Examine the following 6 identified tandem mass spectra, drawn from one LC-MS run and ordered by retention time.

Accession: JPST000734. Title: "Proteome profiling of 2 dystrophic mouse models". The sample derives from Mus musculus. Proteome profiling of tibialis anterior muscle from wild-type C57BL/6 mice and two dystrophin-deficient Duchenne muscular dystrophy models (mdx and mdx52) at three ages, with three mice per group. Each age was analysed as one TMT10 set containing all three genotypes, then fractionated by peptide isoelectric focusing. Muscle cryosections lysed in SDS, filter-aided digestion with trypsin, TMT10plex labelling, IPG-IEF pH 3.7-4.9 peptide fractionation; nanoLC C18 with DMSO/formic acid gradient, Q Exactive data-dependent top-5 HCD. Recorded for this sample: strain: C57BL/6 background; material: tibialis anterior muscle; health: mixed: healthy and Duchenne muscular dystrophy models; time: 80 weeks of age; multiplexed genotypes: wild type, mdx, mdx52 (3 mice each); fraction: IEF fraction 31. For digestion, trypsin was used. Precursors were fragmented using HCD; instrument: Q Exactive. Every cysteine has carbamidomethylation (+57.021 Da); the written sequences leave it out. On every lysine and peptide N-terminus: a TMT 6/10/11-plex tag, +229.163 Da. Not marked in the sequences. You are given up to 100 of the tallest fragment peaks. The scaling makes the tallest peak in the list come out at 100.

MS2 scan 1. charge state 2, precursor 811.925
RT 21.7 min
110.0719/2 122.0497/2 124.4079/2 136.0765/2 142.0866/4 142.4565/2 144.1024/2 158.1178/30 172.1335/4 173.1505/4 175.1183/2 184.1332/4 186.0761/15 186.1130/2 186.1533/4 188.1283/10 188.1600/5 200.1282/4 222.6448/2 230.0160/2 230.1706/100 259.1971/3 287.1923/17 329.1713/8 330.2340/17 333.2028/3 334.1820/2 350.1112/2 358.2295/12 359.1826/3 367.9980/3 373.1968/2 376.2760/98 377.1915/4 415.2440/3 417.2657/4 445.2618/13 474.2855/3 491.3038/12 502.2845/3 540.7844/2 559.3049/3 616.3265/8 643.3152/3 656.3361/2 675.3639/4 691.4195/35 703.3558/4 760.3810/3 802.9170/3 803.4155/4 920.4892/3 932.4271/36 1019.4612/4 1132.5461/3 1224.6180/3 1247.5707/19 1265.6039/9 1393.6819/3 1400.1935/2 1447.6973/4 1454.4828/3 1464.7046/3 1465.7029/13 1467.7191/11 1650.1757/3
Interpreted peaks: 376.2760 [y1 +K], 491.3038 [y2 +D], 691.4195 [y4 +SL], 920.4892 [y7 +GGD], 287.1923 [b1 +G], 358.2295 [b2 +A], 445.2618 [b3 +S], 502.2845 [b4 +G], 559.3049 [b5 +G], 616.3265 [b6 +G], 703.3558 [b7 +S], 760.3810 [b8 +G], 932.4271 [b10 +GD], 1019.4612 [b11 +S], 1132.5461 [b12 +L], 1247.5707 [b13 +D], 259.1971 [a1], 330.2340 [a2], 417.2657 [a3], 474.2855 [a4], 675.3639 [a7], 802.9170 [precursor-H2O++], 803.4155 [precursor-NH3++], 230.1706 [whole tag]
Interpretation: GASGGGSGGDSLDK (prob. 99%)
PTMs: only the fixed ones; Share of listed intensity explained: 68%; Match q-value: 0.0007; Protein match: 4'-phosphopantetheine phosphatase (Pank4, Q80YV4)

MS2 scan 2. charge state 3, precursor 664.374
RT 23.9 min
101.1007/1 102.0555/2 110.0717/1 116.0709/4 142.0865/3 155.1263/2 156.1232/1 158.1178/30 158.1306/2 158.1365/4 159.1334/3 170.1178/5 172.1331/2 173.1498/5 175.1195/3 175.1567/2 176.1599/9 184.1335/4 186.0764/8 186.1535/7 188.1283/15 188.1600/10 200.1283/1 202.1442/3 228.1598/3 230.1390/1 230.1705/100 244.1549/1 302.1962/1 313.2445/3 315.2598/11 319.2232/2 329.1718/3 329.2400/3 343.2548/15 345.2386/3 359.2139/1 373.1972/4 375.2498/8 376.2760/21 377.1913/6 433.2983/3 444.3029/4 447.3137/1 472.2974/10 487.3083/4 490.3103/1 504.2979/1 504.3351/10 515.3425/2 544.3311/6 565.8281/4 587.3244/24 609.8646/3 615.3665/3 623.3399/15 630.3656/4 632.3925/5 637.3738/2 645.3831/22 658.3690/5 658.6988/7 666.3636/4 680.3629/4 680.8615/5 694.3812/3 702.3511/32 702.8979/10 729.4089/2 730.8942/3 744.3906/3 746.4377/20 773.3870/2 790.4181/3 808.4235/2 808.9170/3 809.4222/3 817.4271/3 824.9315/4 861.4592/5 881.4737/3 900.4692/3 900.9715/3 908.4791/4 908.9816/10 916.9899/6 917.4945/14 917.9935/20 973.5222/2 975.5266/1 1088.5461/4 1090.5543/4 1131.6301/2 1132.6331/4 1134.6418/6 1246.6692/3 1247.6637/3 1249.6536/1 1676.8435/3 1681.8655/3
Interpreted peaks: 376.2760 [y1 +K], 504.3351 [y2 +Q], 632.3925 [y3 +Q], 746.4377 [y4 +N], 861.4592 [y5 +D], 609.8646 [y6++ +K], 645.3831 [y7++ +A], 702.8979 [y8++ +D], 824.9315 [y10++ +ED], 343.2548 [b1 +L], 472.2974 [b2 +E], 587.3244 [b3 +D], 702.3511 [b4 +D], 773.3870 [b5 +A], 565.8281 [b6++ +K], 623.3399 [b7++ +D], 680.3629 [b8++ +N], 744.3906 [b9++ +Q], 808.4235 [b10++ +Q], 487.3083 [y2-NH3], 244.1549 [y2-NH3++], 615.3665 [y3-NH3], 729.4089 [y4-NH3], 694.3812 [y8-NH3++], 315.2598 [a1], 444.3029 [a2], 658.3690 [precursor-H2O+++], 658.6988 [precursor-NH3+++], 544.3311 [int(DAK)], 102.0555 [imm E], 230.1705 [whole tag], 680.8615 [b8++ isotope]
Interpretation: LEDDAKDNQQK (prob. 99%)
PTMs: only the fixed ones; Share of listed intensity explained: 55%; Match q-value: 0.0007; Protein match: Cytoplasmic dynein 1 heavy chain 1 (Dync1h1, Q9JHU4)

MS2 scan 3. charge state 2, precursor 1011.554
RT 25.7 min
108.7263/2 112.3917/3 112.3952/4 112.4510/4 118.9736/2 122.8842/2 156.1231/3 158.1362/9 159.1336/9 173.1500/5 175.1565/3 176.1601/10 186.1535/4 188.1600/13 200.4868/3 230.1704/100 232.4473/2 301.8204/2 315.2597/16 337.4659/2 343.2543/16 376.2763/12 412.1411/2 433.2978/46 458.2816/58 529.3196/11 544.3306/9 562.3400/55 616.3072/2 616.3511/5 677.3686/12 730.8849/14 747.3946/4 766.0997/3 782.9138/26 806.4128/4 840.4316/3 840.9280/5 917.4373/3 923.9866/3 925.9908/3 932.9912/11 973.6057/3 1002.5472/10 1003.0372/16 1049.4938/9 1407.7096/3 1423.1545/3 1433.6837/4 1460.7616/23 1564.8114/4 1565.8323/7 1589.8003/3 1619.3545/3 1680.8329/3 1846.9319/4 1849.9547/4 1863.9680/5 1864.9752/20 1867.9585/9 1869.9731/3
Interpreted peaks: 376.2763 [y1 +K], 433.2978 [y2 +G], 562.3400 [y3 +E], 677.3686 [y4 +D], 806.4128 [y5 +E], 1049.4938 [y7 +NE], 747.3946 [y9++ +SK], 1564.8114 [y10 +A], 782.9138 [y10++], 840.4316 [y11++ +D], 343.2543 [b1 +I], 458.2816 [b2 +D], 529.3196 [b3 +A], 616.3511 [b4 +S], 973.6057 [b5 +K], 544.3306 [b6++ +N], 1460.7616 [b9 +EED], 730.8849 [b9++], 1589.8003 [b10 +E], 917.4373 [y6-H2O], 315.2597 [a1], 1002.5472 [precursor-H2O++], 1003.0372 [precursor-NH3++], 230.1704 [whole tag], 840.9280 [y11++ isotope]
Interpretation: IDASKNEEDEGK (prob. 99%)
PTMs: only the fixed ones; Share of listed intensity explained: 73%; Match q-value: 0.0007; Protein match: Heterogeneous nuclear ribonucleoprotein D (Hnrnpd, G3X9W0)

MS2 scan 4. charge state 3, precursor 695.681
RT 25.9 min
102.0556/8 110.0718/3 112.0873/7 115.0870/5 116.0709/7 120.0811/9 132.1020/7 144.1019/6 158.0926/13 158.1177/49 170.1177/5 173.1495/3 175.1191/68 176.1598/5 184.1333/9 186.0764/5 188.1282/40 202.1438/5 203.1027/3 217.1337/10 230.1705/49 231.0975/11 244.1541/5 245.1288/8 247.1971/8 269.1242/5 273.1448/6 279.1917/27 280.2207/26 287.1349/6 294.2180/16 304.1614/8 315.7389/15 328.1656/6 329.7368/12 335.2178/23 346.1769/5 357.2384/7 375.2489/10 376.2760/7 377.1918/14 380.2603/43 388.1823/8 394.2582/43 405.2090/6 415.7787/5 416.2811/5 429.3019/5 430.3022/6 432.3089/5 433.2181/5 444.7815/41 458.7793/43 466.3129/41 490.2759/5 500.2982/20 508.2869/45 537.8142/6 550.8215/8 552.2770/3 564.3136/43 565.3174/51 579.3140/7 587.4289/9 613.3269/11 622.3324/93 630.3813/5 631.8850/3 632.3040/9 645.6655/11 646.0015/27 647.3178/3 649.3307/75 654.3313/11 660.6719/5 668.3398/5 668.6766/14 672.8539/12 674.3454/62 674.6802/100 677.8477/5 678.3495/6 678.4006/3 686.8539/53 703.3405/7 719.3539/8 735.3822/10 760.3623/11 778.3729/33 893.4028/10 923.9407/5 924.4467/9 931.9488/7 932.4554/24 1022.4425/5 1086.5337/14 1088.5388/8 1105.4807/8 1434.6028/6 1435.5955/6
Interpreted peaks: 175.1191 [y1 +R], 304.1614 [y2 +E], 405.2090 [y3 +T], 552.2770 [y4 +F], 649.3307 [y5 +P], 778.3729 [y6 +E], 893.4028 [y7 +D], 1022.4425 [y8 +E], 587.4289 [b1 +K], 294.2180 [b1++], 329.7368 [b2++ +A], 394.2582 [b3++ +E], 458.7793 [b4++ +E], 654.3313 [b7++ +M[+15.9949]ED], 158.0926 [y1-NH3], 287.1349 [y2-NH3], 388.1823 [y3-NH3], 632.3040 [y5-NH3], 760.3623 [y6-H2O], 1105.4807 [y9-CH4SO], 1434.6028 [y12-CH4SO], 674.3454 [precursor-CH4SO+++], 328.1656 [int(PFT-H2O)], 346.1769 [int(PFT)], 102.0556 [imm E], 112.0873 [imm R-NH3], 120.0811 [imm F], 230.1705 [whole tag], 674.6802 [precursor-CH4SO+++ isotope], 1435.5955 [y12-CH4SO isotope]
Interpretation: KAEEM[+15.9949]EDEPFTER (prob. 99%)
PTMs: oxidation on M5; Share of listed intensity explained: 39%; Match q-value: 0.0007; Protein match: Thyroid hormone receptor-associated protein 3 (Thrap3, Q569Z6)

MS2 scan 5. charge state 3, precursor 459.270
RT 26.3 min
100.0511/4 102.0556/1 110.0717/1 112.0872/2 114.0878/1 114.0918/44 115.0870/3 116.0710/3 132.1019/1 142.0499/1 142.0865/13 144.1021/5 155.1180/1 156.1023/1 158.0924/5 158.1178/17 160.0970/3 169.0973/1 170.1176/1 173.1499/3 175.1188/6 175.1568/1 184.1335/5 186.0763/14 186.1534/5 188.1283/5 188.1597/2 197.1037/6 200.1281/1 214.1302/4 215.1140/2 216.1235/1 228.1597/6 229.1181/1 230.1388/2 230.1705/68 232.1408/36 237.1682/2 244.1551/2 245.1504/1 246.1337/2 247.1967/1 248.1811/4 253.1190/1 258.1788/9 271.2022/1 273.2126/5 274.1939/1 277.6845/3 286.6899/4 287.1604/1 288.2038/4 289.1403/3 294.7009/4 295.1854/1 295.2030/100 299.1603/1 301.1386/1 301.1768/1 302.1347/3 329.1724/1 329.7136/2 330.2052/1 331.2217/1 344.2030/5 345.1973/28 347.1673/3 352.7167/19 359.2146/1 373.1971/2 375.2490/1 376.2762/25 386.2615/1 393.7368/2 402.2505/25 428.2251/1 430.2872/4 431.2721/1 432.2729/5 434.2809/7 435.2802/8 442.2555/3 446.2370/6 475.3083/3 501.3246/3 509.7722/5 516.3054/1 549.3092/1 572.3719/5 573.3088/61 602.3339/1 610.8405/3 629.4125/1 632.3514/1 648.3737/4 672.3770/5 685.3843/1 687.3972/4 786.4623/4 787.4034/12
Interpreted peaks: 376.2762 [y1 +K], 295.2030 [y3++ +GR], 352.7167 [y4++ +D], 402.2505 [y5++ +V], 516.3054 [y7++ +LD], 345.1973 [b1 +D], 573.3088 [b3 +LD], 672.3770 [b4 +V], 787.4034 [b5 +D], 258.1788 [y2-NH3++], 572.3719 [y3-NH3], 286.6899 [y3-NH3++], 687.3972 [y4-NH3], 344.2030 [y4-NH3++], 786.4623 [y5-NH3], 393.7368 [y5-NH3++], 430.2872 [a2], 214.1302 [int(GR)], 229.1181 [int(LD)], 428.2251 [int(VDGR)], 112.0872 [imm R-NH3], 230.1705 [whole tag]
Interpretation: DLDVDGRK (prob. 90%)
PTMs: only the fixed ones; Share of listed intensity explained: 55%; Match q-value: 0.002; Protein match: Phosphatidylcholine transfer protein (Pctp, Q5SV41)

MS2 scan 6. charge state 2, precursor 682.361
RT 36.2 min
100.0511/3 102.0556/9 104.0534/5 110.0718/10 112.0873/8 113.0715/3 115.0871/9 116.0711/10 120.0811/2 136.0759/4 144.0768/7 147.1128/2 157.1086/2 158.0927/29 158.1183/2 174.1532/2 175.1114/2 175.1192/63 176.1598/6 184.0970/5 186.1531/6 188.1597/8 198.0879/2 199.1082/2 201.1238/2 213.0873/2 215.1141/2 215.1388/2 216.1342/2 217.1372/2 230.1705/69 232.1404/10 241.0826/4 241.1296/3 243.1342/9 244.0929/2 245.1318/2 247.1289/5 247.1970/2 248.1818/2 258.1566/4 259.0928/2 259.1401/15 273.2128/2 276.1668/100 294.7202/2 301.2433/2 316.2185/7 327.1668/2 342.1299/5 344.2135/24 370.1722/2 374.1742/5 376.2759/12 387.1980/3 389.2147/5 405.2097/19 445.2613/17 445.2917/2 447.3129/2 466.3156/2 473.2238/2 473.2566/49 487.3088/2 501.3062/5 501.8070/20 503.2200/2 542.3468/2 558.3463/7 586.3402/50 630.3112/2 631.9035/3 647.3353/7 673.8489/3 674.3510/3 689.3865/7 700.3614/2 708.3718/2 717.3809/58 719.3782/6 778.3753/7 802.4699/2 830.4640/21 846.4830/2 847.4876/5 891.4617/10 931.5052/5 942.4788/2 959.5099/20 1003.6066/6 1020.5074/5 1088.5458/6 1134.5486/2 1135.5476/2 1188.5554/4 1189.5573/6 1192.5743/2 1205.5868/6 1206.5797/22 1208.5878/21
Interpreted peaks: 175.1192 [y1 +R], 276.1668 [y2 +T], 405.2097 [y3 +E], 647.3353 [y5 +LE], 778.3753 [y6 +M], 891.4617 [y7 +L], 1020.5074 [y8 +E], 344.2135 [b1 +N], 473.2566 [b2 +E], 586.3402 [b3 +L], 717.3809 [b4 +M], 830.4640 [b5 +L], 959.5099 [b6 +E], 1088.5458 [b7 +E], 157.1086 [y1-H2O], 158.0927 [y1-NH3], 258.1566 [y2-H2O], 259.1401 [y2-NH3], 387.1980 [y3-H2O], 630.3112 [y5-NH3], 700.3614 [b4-NH3], 942.4788 [b6-NH3], 316.2185 [a1], 445.2613 [a2], 558.3463 [a3], 689.3865 [a4], 802.4699 [a5], 673.8489 [precursor-NH3++], 215.1388 [int(EL-CO)], 217.1372 [int(LM-CO)], 241.0826 [int(EE-H2O)], 243.1342 [int(EL)], 245.1318 [int(LM)], 259.0928 [int(EE)], 374.1742 [int(ELM)], 473.2238 [int(LEET)], 503.2200 [int(MLEE)], 102.0556 [imm E], 104.0534 [imm M], 112.0873 [imm R-NH3], 230.1705 [whole tag], 674.3510 [precursor-NH3++ isotope]
Interpretation: NELMLEETR (prob. 99%)
PTMs: only the fixed ones; Share of listed intensity explained: 71%; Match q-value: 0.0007; Protein match: DDB1- and CUL4-associated factor 6 (Dcaf6, Q9DC22)